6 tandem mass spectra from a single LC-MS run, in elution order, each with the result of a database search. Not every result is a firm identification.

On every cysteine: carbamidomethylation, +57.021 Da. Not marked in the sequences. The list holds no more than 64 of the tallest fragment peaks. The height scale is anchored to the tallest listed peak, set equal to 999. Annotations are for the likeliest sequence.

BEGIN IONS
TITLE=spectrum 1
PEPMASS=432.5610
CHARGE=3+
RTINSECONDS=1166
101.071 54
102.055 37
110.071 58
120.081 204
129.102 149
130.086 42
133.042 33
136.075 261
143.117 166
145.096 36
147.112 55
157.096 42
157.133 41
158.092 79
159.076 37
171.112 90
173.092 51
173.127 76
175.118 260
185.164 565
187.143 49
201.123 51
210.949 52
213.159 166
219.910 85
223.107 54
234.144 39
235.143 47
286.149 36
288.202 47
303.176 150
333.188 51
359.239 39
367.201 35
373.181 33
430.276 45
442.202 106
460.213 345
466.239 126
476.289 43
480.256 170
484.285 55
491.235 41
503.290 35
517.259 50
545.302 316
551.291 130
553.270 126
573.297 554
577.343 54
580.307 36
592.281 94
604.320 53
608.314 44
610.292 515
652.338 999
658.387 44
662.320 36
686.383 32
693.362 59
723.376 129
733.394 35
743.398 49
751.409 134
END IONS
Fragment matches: 175.118 y1, 303.176 y3, 466.239 y4, 553.270 y5, 610.292 y6, 723.376 y7, 373.181 b3, 460.213 b4, 573.297 b5, 686.383 b6, 743.398 b7, 158.092 y1-NH3, 286.149 y3-NH3, 592.281 y6-H2O, 442.202 b4-H2O, 545.302 a5, 658.387 a6, 136.075 imm. Y
Interpretation: RSQ[Deamidated]SILGSYGAR
Probability correct: 98%
Next best: n/a
Elemental formula: C54H90N18O19 | Calculated mass: 1294.6630 Da | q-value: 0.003 | Neutral mass: 1294.661 Da

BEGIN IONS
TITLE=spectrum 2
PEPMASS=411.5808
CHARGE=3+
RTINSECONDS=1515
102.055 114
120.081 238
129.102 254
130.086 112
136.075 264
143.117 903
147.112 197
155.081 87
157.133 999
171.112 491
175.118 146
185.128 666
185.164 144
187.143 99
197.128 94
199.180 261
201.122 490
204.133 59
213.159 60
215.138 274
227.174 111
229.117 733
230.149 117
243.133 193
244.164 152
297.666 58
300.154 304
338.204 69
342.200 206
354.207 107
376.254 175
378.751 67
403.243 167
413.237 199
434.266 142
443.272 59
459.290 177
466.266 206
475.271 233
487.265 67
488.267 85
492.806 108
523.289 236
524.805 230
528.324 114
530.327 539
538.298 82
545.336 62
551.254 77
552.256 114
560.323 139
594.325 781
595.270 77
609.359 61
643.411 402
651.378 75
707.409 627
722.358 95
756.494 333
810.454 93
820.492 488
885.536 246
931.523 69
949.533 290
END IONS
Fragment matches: 147.112 y1, 376.254 y3, 523.289 y4, 594.325 y5, 297.666 y5++, 707.409 y6, 354.207 y6++, 820.492 y7, 949.533 y8, 475.271 y8++, 524.805 y9++, 560.323 y10++, 185.128 b2, 413.237 b4, 129.102 y1-H2O, 130.086 y1-NH3, 459.290 y4-CH4SO, 530.327 y5-CH4SO, 643.411 y6-CH4SO, 756.494 y7-CH4SO, 885.536 y8-CH4SO, 931.523 y8-H2O, 443.272 y8-CH4SO++, 466.266 y8-H2O++, 492.806 y9-CH4SO++, 528.324 y10-CH4SO++, 157.133 a2, 300.154 AVE internal, 342.200 VEL internal, 102.055 imm. E
Interpretation: LAVELLAM[Oxidation]SK[Methyl]K
Probability correct: 75%
Next best: IAVELLAM[Oxidation]SK[Methyl]K - 15%
Neutral mass: 1231.721 Da

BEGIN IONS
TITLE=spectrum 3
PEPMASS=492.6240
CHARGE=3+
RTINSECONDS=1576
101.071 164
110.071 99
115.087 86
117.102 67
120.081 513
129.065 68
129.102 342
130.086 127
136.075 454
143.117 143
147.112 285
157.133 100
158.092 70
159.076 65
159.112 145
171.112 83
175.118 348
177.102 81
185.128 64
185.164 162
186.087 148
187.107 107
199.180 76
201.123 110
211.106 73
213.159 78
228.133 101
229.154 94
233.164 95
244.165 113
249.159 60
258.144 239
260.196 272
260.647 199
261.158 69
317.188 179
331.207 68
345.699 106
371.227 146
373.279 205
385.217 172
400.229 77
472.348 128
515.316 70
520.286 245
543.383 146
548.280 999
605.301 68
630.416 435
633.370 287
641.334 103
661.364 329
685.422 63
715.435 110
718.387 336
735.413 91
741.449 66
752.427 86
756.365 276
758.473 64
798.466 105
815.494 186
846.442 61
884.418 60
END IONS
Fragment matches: 147.112 y1, 260.196 y2, 260.647 y4++, 317.188 y5++, 520.286 b5, 633.370 b6, 129.102 y1-H2O, 130.086 y1-NH3, 120.081 imm. F
Interpretation: TLAFSIPILMQ[Deamidated]LK
Probability correct: 95%
Next best: n/a
Elemental formula: C70H118N14O18S | Calculated mass: 1474.8469 Da | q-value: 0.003 | Neutral mass: 1474.850 Da

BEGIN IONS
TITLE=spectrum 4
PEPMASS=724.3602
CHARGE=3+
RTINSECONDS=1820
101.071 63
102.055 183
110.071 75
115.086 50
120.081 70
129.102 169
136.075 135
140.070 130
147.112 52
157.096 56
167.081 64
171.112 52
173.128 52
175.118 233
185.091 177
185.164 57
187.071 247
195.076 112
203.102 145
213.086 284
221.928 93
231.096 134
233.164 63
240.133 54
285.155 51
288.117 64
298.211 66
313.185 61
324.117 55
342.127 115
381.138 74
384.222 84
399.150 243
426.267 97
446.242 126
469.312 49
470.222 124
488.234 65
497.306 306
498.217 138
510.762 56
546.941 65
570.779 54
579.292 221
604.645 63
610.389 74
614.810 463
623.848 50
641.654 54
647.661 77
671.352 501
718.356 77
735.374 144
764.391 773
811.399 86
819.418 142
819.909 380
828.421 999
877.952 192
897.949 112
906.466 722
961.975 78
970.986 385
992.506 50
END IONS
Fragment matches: 175.118 y1, 735.374 y7, 446.242 y8++, 510.762 y9++, 579.292 y10++, 614.810 y11++, 671.352 y12++, 764.391 y13++, 828.421 y14++, 570.779 y10-NH3++, 819.418 y14-H2O++, 819.909 y14-NH3++, 498.217 b5-H2O, 718.356 prec-H2O+++, 157.096 PS-CO internal, 167.081 PS-H2O internal, 171.112 GI internal, 185.091 PS internal, 187.071 EG internal, 203.102 TE-CO internal, 213.086 TE-H2O internal, 231.096 TE internal, 288.117 TEG internal, 101.071 imm. Q, 102.055 imm. E, 110.071 imm. H, 120.081 imm. F
Interpretation: DTEGIQWLAHERPSGTFAR
Probability correct: 99%
Next best: n/a
Elemental formula: C95H143N29O30 | Calculated mass: 2170.0556 Da | Neutral mass: 2170.059 Da

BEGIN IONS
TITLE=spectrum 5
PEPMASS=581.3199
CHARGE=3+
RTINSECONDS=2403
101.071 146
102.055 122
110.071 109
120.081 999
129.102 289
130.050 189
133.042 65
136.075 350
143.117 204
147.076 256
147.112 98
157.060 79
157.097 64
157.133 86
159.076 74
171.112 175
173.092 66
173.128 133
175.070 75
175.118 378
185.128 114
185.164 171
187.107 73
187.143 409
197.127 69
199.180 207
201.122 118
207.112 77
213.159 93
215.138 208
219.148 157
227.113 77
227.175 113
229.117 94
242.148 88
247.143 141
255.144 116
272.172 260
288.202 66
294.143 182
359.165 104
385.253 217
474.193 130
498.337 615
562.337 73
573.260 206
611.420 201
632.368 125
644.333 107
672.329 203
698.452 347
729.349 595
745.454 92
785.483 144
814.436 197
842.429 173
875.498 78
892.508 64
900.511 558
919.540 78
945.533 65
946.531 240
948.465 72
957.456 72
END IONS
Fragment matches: no ion series assigned
Interpretation: no peptide assigned
Neutral mass: 1740.938 Da

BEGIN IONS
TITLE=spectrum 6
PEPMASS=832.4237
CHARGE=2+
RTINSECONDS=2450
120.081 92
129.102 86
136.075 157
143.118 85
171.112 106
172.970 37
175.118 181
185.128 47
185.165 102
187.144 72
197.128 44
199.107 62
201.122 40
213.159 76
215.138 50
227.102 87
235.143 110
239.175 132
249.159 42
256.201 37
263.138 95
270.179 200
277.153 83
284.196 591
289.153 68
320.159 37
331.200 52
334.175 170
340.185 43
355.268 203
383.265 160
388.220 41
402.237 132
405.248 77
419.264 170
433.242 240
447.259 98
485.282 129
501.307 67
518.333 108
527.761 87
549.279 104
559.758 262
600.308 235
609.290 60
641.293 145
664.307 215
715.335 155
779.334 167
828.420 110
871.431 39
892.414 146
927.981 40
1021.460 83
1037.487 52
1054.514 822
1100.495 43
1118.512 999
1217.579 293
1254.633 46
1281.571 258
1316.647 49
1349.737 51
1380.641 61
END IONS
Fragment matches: 175.118 y1, 549.279 y4, 664.307 y5, 779.334 y6, 892.414 y7, 1021.460 y8, 1118.512 y9, 559.758 y9++, 1281.571 y10, 641.293 y10++, 1380.641 y11, 171.112 b2, 284.196 b3, 383.265 b4, 485.282 y4-CH4SO, 600.308 y5-CH4SO, 715.335 y6-CH4SO, 828.420 y7-CH4SO, 1054.514 y9-CH4SO, 1100.495 y9-H2O, 527.761 y9-CH4SO++, 1217.579 y10-CH4SO, 609.290 y10-CH4SO++, 1316.647 y11-CH4SO, 143.118 a2, 256.201 a3, 355.268 a4, 185.165 IV-CO internal, 199.107 PE-CO internal, 213.159 IV internal, 227.102 PE internal, 235.143 VY-CO internal, 263.138 VY internal, 270.179 GIV internal, 340.185 PEL internal, 433.242 GIVY internal, 136.075 imm. Y
Interpretation: LGIVYPELN[Deamidated]DM[Oxidation]QVR
Probability correct: 99%
Next best: n/a
Elemental formula: C73H118N18O24S | Calculated mass: 1662.8287 Da | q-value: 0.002 | Neutral mass: 1662.833 Da

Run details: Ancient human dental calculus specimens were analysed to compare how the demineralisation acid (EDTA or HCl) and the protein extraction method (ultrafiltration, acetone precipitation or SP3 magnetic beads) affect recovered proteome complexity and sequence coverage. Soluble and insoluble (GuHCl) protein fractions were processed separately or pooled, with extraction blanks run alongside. Sample conditions: organism: Homo sapiens; material: ancient dental calculus; protein fraction: insoluble (GuHCl). Proteins were subjected to digestion with trypsin.